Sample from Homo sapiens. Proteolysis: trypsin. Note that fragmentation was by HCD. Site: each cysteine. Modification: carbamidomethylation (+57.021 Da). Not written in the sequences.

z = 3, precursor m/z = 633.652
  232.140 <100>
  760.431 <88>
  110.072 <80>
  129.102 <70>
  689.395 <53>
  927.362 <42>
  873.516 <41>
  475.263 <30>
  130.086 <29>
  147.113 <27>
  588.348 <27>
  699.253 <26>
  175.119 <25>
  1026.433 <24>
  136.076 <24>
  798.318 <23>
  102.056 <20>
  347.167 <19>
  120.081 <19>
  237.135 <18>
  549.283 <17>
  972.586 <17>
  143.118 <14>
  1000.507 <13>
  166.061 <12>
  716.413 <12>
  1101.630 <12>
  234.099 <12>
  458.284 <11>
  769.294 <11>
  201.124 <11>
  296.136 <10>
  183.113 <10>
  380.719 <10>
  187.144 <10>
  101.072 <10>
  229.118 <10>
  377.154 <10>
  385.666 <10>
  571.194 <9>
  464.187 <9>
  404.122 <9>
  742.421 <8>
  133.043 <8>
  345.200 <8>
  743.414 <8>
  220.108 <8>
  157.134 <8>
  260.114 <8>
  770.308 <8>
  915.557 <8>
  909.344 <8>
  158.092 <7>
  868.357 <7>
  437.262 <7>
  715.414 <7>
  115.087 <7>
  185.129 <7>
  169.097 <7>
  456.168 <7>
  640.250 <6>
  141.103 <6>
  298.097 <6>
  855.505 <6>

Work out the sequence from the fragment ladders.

Precursor m/z 633.652, charge 3+, neutral mass 1897.934 Da.

y ladder, starting at 19.018 for water plus a proton, read from the C-terminus:
y1 175.119: +156.101 = R
y2 232.140: +57.021 = G
y3 347.167: +115.027 = D
y4 475.263: +128.096 = K
y5 588.348: +113.085 = L/I
y6 689.395: +101.047 = T
y7 760.431: +71.036 = A
y8 873.516: +113.085 = L/I
y9 972.586: +99.070 = V
y10 1101.630: +129.044 = E
Step from the final y ion to the whole peptide (MH+): 797.31 = an open gap

b ladder from the N-terminus, baseline proton = 1.007:
b? 296.136: +295.129 = an open gap
b? 456.168: +160.032 = C(+57.02)
b? 571.194: +115.026 = maybe D
b? 699.253: +128.059 = Q
b? 798.318: +99.065 = V
b? 927.362: +129.044 = E
b? 1026.433: +99.071 = V

So far the sequence reads <295.129>C<115.026>QVEVLATLKDGR, with masses in place of the unread parts. Leu and Ile weigh the same, so both are written L.

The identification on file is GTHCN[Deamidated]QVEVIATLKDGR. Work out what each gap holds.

295.129 = GTH (calculated 295.128)
115.026 = N[Deamidated] (calculated 115.027)
Whole peptide: calculated 1897.932 Da, measured 1897.934.

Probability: 95%
Peaks accounted for: imm Q (101.072), imm E (102.056), imm H (110.072), imm C(cam) (133.043), int. IA-28 (157.134), y1-17 (158.092), y1 (175.119), int. IA (185.129), int. VE-28 (201.124), int. VE (229.118), y2 (232.140), b3 (296.136), int. HC (298.097), y6^2+ (345.200), y3 (347.167), y7^2+ (380.719), int. CN[Deamidated]Q (404.122), y8^2+ (437.262), b4 (456.168), b8^2+ (464.187), y4 (475.263), b5 (571.194), y5 (588.348), y6 (689.395), b6 (699.253), y7-18 (742.421), y7 (760.431), b7 (798.318), y8-18 (855.505), y8 (873.516), b8 (927.362), y9 (972.586), b9 (1026.433), y10 (1101.630)